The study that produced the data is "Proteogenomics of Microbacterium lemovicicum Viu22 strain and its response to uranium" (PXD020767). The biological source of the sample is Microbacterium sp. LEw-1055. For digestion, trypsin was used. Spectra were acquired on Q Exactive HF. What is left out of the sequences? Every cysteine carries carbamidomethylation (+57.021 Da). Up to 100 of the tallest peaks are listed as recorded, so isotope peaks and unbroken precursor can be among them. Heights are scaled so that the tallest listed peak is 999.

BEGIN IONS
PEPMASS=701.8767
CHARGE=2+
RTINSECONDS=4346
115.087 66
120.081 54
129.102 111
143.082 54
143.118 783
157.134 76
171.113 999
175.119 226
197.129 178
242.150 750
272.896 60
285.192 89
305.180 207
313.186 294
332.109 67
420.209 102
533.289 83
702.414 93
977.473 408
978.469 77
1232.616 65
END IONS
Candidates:
* AVAAISDELLN[Deamidated]SAK: 99%
Molecular formula: C60H103N15O23; Error: +2.7 ppm; Explained intensity: 86%; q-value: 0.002
Peak identities: 115.087 [int. AA-CO]; 129.102 [y1-H2O]; 143.082 [int. AA]; 143.118 [a2]; 171.113 [b2]; 242.150 [b3]; 285.192 [a4]; 305.180 [y3]; 313.186 [b4]; 332.109 [int. SDE]; 420.209 [y4]; 533.289 [y5]; 977.473 [y9]; 978.469 [y9 13C]; 1232.616 [y12]